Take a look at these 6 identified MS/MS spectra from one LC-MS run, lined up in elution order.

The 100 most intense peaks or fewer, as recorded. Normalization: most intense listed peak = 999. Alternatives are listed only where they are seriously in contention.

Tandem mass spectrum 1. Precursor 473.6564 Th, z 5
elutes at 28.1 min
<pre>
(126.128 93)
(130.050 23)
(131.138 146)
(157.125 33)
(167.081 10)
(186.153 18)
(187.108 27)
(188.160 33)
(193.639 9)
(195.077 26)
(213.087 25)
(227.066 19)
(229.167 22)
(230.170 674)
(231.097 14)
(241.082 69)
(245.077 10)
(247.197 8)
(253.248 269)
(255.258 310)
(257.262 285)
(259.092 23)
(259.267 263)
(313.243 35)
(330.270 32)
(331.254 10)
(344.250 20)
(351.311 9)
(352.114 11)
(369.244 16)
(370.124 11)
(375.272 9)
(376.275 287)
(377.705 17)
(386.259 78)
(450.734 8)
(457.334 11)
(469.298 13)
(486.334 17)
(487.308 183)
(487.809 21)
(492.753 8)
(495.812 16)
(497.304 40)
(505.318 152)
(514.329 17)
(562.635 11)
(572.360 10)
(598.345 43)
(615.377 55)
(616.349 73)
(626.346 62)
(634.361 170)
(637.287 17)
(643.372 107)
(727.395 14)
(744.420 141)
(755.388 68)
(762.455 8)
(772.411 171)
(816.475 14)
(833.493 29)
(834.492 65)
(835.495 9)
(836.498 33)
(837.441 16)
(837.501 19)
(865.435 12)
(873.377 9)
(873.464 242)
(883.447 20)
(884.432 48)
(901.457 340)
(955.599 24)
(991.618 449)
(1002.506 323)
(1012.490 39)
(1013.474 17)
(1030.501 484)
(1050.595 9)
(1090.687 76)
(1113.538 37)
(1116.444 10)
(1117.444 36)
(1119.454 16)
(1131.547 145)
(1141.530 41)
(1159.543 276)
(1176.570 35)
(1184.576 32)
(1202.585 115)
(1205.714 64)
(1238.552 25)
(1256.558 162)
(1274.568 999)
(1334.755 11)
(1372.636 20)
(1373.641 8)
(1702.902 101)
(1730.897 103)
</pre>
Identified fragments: 376.275 y1, 505.318 y2, 634.361 y3, 991.618 y4, 1090.687 y5, 1205.714 y6, 1334.755 y7, 193.639 b1++, 514.329 b2, 643.372 b3, 772.411 b4, 901.457 b5, 1030.501 b6, 1159.543 b7, 1274.568 b8, 1730.897 b10, 487.308 y2-H2O, 616.349 y3-H2O, 497.304 b2-NH3, 626.346 b3-NH3, 755.388 b4-NH3, 377.705 b4-H2O++, 883.447 b5-H2O, 884.432 b5-NH3, 1012.490 b6-H2O, 1013.474 b6-NH3, 1141.530 b7-H2O, 1256.558 b8-H2O, 486.334 a2, 615.377 a3, 744.420 a4, 873.464 a5, 1002.506 a6, 1131.547 a7, 1702.902 a10, 227.066 int ED-H2O, 231.097 int EE-CO, 241.082 int EE-H2O, 245.077 int ED, 259.092 int EE, 457.334 int VK[TMT6plex], 572.360 int DVK[TMT6plex], 230.170 intact tag, 126.128 tag reporter, 131.138 tag reporter
Possible identities:
* [TMT6plex]-RQEEEEEDVK[TMT6plex]EEK[TMT6plex]: almost certain, 99%
Observed mass: 2363.246 Da

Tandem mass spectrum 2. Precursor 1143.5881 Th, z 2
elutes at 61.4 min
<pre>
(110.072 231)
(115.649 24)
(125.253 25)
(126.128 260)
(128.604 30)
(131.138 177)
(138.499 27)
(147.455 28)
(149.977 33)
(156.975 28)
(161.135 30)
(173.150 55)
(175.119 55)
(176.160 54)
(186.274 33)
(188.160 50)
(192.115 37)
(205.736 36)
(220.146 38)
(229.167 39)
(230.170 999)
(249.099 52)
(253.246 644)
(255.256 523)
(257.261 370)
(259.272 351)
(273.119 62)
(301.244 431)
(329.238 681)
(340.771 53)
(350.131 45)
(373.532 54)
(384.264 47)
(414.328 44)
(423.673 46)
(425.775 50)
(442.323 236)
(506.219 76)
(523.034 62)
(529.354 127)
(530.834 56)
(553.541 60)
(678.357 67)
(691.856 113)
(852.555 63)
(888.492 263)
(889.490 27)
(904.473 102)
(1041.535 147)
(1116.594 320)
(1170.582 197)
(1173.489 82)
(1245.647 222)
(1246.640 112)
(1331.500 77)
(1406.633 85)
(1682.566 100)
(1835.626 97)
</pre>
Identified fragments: 506.219 y4, 904.473 y8, 1041.535 y9, 1170.582 y10, 329.238 b1, 442.323 b2, 529.354 b3, 888.492 b6, 1116.594 b8, 1245.647 b9, 691.856 b10++, 273.119 y2-NH3, 301.244 a1, 414.328 a2, 110.072 H immonium, 230.170 intact tag, 126.128 tag reporter, 131.138 tag reporter, 889.490 b6 13C, 1246.640 b9 13C
Possible identities:
* [TMT6plex]-VLSTEEIDEHLTAISERD: highly likely, 90%
Observed mass: 2285.162 Da

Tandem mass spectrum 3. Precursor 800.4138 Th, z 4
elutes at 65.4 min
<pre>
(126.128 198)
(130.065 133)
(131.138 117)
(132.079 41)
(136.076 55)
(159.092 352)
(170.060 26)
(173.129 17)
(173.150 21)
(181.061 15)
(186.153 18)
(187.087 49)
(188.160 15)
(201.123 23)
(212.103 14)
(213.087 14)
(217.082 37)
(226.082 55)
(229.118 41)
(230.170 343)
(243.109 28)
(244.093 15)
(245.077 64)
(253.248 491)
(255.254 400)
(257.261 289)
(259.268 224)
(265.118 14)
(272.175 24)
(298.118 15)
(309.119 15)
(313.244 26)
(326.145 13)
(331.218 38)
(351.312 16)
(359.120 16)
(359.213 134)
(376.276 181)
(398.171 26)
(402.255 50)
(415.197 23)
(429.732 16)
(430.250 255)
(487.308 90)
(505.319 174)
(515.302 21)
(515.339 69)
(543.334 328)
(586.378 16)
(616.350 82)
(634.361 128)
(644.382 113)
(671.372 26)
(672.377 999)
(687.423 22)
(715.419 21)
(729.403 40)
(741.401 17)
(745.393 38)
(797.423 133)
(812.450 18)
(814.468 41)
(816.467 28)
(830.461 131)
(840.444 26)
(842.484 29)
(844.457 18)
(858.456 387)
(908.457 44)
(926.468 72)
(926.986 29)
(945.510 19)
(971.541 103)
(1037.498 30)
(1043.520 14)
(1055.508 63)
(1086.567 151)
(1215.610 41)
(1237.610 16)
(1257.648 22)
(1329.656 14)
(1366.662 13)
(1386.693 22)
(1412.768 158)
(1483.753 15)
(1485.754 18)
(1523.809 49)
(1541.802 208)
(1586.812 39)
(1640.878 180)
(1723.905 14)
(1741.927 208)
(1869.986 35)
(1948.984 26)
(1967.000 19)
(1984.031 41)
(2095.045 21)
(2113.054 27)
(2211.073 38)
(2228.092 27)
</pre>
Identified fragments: 376.276 y1, 505.319 y2, 634.361 y3, 797.423 y4, 926.468 y5, 1055.508 y6, 1412.768 y7, 1541.802 y8, 1640.878 y9, 1741.927 y10, 1869.986 y11, 1984.031 y12, 2113.054 y13, 2228.092 y14, 359.213 b1, 430.250 b2, 543.334 b3, 672.377 b4, 858.456 b5, 971.541 b6, 1086.567 b7, 1215.610 b8, 1329.656 b9, 487.308 y2-H2O, 616.350 y3-H2O, 908.457 y5-H2O, 1037.498 y6-H2O, 1523.809 y8-H2O, 1723.905 y10-H2O, 926.986 y11-NH3++, 1967.000 y12-NH3, 2095.045 y13-H2O, 2211.073 y14-NH3, 840.444 b5-H2O, 331.218 a1, 402.255 a2, 515.339 a3, 644.382 a4, 830.461 a5, 173.129 int TV-CO, 201.123 int TV, 217.082 int DE-CO, 226.082 int EN-H2O, 229.118 int LD, 243.109 int NQ, 244.093 int EN, 245.077 int DE, 359.120 int DEN, 415.197 int WLD, 586.378 int VEK[TMT6plex], 687.423 int TVEK[TMT6plex], 715.419 int VEK[TMT6plex]E, 745.393 int EK[TMT6plex]EE, 136.076 Y immonium, 159.092 W immonium, 230.170 intact tag, 126.128 tag reporter, 131.138 tag reporter
Possible identities:
* [TMT6plex]-EALEWLDENQTVEK[TMT6plex]EEYEEK[TMT6plex]: almost certain, 99%
Observed mass: 3197.626 Da

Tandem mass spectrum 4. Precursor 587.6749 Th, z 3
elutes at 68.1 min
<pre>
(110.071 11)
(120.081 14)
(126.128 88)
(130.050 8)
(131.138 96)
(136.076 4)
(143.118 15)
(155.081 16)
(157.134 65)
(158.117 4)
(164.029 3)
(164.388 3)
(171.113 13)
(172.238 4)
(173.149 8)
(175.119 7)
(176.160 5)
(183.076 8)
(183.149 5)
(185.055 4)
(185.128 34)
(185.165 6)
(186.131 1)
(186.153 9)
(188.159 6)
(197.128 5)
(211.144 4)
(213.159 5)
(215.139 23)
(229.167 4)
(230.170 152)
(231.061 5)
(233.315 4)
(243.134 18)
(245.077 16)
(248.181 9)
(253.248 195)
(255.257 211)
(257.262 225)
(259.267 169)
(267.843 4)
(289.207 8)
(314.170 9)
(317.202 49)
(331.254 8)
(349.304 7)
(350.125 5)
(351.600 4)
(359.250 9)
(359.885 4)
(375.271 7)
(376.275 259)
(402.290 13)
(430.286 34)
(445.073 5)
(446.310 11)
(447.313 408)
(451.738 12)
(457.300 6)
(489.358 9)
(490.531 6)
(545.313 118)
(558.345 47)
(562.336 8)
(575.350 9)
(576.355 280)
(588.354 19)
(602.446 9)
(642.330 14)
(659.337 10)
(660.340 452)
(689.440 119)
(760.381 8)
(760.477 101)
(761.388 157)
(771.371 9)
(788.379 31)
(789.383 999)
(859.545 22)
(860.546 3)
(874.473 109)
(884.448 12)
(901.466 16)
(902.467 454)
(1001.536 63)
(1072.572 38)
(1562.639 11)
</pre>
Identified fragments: 376.275 y1, 447.313 y2, 576.355 y3, 689.440 y4, 760.477 y5, 859.545 y6, 317.202 b1, 430.286 b2, 545.313 b3, 660.340 b4, 789.383 b5, 902.467 b6, 1001.536 b7, 1072.572 b8, 359.250 y1-NH3, 558.345 y3-H2O, 642.330 b4-H2O, 771.371 b5-H2O, 884.448 b6-H2O, 289.207 a1, 402.290 a2, 761.388 a5, 874.473 a6, 143.118 int VA-CO, 157.134 int AL-CO, 171.113 int VA, 185.128 int AL, 185.165 int IV-CO, 213.159 int IV, 215.139 int EI-CO, 231.061 int DD, 243.134 int EI, 245.077 int DE, 314.170 int ALE, 230.170 intact tag, 126.128 tag reporter, 131.138 tag reporter, 186.131 int AL 13C, 860.546 y6 13C
Possible identities:
* [TMT6plex]-SIDDEIVALEAK[TMT6plex]: almost certain, 99%
Observed mass: 1760.003 Da

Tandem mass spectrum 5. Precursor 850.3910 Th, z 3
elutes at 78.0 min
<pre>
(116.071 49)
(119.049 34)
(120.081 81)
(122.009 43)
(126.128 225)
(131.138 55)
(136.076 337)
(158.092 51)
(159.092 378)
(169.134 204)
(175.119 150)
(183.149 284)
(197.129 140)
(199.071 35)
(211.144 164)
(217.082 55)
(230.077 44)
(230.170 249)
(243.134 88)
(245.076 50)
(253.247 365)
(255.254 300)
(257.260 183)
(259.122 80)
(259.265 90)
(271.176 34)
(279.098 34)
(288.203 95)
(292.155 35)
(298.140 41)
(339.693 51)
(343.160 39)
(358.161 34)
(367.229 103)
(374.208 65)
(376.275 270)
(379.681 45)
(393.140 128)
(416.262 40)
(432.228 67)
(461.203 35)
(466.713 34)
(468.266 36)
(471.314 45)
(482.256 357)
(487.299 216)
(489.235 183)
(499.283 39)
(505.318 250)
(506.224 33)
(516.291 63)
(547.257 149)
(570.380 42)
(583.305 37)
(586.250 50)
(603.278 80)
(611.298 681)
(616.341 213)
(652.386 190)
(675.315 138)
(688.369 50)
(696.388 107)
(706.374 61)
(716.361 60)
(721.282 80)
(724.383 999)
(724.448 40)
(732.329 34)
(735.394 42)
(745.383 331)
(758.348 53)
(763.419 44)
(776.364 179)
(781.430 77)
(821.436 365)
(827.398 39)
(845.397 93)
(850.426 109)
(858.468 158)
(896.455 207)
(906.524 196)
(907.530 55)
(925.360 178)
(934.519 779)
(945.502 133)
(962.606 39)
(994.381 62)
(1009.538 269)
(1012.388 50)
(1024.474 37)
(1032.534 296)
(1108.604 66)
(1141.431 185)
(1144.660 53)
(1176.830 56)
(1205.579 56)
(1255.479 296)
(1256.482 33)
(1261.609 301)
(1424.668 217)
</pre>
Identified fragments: 376.275 y1, 505.318 y2, 652.386 y3, 781.430 y4, 896.455 y5, 1009.538 y6, 1108.604 y7, 432.228 b2, 547.257 b3, 675.315 b4, 776.364 b5, 925.360 b6, 1012.388 b7, 1141.431 b8, 1255.479 b9, 763.419 y4-H2O, 758.348 b5-H2O, 994.381 b7-H2O, 358.161 int LDE, 120.081 F immonium, 159.092 W immonium, 230.170 intact tag, 126.128 tag reporter, 131.138 tag reporter, 1256.482 b9 13C
Possible identities:
* [+229.1629]-SDDQTC[+45.9877]SENWVLDEFEK[+229.1629]: highly likely, 90%
Observed mass: 2548.151 Da

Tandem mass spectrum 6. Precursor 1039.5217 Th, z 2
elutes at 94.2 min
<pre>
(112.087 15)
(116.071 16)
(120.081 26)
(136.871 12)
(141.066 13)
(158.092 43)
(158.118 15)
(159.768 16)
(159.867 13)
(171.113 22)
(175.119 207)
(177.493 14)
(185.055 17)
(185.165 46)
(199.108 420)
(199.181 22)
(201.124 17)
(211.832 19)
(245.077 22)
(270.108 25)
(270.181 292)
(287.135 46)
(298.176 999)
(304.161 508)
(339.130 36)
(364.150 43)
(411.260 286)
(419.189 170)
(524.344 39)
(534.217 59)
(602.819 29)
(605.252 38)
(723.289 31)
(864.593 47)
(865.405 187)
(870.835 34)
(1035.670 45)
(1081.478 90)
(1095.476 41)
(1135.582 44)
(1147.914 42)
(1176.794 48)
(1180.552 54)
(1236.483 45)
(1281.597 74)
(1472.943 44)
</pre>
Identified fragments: 175.119 y1, 304.161 y2, 419.189 y3, 534.217 y4, 605.252 y5, 865.405 y7, 1081.478 y9, 1180.552 y10, 1281.597 y11, 199.108 b2, 298.176 b3, 411.260 b4, 524.344 b5, 158.092 y1-NH3, 287.135 y2-NH3, 171.113 a2, 270.181 a3, 201.124 int TV, 245.077 int DE, 364.150 int TDF, 112.087 R-NH3 immonium, 120.081 F immonium
Possible identities:
* [Acetyl]-GVVIIDGTTVTDFIADDER: almost certain, 99%
Observed mass: 2077.029 Da

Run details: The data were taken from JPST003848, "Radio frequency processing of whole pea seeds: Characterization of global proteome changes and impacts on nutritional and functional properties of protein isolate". Material from Lathyrus oleraceus subsp. oleraceus was analysed. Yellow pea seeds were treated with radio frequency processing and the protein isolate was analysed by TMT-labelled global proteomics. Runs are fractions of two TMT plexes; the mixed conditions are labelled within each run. The sample: material: seed protein isolate. Proteins were subjected to digestion with trypsin. Instrument of acquisition: Q Exactive.